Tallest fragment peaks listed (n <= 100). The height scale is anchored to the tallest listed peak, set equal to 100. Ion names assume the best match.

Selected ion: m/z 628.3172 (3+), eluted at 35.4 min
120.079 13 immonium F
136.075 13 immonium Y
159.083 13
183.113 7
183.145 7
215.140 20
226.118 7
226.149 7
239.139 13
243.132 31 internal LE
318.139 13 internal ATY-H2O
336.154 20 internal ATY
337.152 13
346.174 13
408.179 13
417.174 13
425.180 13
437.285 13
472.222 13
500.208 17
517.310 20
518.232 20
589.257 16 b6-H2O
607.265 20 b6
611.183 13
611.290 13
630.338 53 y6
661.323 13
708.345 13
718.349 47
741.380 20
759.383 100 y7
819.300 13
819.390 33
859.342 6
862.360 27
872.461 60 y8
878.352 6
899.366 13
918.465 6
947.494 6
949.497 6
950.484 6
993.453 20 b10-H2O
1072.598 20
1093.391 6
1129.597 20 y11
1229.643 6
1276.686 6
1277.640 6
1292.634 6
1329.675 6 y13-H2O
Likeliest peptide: EAATYAFGSILEGPSLEK (prob. 0.90)
Molecular formula: C85H131N19O29
Calculated monoisotopic mass: 1881.9360 Da
Error: -3.3 ppm
Matched intensity: 43%
Cleavages seen: 5 of 17
Protein: Importin subunit beta-1-like (LOC101514483, A0A1S2YFK5)
Protein positions: 385-402
Protein's organism: Cicer arietinum
Order not fixed by the main ion series: E1-A6, G8-I10, G13-K18

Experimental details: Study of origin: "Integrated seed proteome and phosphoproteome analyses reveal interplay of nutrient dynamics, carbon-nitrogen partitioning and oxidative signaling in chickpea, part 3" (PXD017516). Sample from Cicer arietinum. Sample details: material: seed; extract: TiO2 phosphopeptide enrichment. Proteins were cut into peptides with trypsin. Acquisition instrument: TripleTOF 6600.